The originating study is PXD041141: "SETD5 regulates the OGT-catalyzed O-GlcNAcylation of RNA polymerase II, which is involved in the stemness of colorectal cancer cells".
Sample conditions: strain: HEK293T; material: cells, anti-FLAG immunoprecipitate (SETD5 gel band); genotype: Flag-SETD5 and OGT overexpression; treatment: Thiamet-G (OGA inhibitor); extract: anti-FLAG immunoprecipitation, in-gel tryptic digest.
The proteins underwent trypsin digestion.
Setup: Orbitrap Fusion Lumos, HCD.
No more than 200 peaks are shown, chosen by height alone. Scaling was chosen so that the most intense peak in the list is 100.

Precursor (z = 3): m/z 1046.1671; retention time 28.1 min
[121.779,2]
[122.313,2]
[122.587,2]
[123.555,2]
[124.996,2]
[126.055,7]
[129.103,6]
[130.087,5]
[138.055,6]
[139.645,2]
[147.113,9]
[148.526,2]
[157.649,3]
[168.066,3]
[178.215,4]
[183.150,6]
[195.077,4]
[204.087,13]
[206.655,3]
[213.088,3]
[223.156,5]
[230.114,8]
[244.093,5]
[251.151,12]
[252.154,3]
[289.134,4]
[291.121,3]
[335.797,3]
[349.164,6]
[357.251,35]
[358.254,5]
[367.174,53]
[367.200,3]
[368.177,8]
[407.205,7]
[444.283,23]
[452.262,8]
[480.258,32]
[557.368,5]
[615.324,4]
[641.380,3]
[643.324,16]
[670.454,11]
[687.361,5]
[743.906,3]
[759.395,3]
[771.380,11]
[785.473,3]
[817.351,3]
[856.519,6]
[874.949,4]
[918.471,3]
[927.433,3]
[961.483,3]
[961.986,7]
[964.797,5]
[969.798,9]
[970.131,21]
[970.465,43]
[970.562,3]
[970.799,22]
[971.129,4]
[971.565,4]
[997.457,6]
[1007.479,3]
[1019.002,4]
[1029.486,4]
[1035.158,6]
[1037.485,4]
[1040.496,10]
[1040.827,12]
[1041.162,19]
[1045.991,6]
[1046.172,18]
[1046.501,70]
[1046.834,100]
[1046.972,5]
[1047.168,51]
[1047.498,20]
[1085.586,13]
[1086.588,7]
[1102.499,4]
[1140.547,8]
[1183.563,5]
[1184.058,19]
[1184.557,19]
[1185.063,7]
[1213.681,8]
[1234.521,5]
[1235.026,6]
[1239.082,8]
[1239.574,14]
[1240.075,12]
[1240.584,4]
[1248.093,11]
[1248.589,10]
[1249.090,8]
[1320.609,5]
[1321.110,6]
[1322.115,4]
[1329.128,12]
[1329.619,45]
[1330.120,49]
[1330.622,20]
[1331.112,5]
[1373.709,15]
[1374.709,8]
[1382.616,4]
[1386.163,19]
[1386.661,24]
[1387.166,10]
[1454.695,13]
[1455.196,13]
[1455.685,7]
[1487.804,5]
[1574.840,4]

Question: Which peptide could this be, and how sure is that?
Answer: TQHLYQSNENSSSSSIC(cam)KDNADLLSPLK
Estimated probability: 99%

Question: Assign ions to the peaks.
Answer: 147.113 -> y1, 357.251 -> y3, 444.283 -> y4, 557.368 -> y5, 670.454 -> y6, 785.473 -> y7, 856.519 -> y8, 970.562 -> y9, 1085.586 -> y10, 1213.681 -> y11, 1373.709 -> y12, 687.361 -> y12(2+), 743.906 -> y13(2+), 961.483 -> y18(2+), 1183.563 -> y22(2+), 1329.128 -> y24(2+), 969.798 -> y26(3+), 230.114 -> b2, 367.174 -> b3, 480.258 -> b4, 643.324 -> b5, 771.380 -> b6, 129.103 -> y1-H2O, 130.087 -> y1-NH3, 1239.082 -> y23-NH3(2+), 1320.609 -> y24-NH3(2+), 213.088 -> b2-NH3, 349.164 -> b3-H2O, 817.351 -> b15-NH3(2+), 452.262 -> a4, 615.324 -> a5, 1040.496 -> parent-NH3(3+), 1046.172 -> parent(3+), 223.156 -> HL-CO internal, 244.093 -> NE internal, 251.151 -> HL internal, 289.134 -> C(cam)K internal, 252.154 -> HL internal+i, 358.254 -> y3+i, 368.177 -> b3+i, 961.986 -> y18(2+)+i, 970.131 -> y26(3+)+i, 970.465 -> y26(3+)+2i, 970.799 -> y26(3+)+3i, 1040.827 -> parent-NH3(3+)+i, 1041.162 -> parent-NH3(3+)+2i, 1086.588 -> y10+i, 1239.574 -> y23-NH3(2+)+i, 1240.075 -> y23-NH3(2+)+2i, 1240.584 -> y23-NH3(2+)+3i, 1321.110 -> y24-NH3(2+)+i, 1374.709 -> y12+i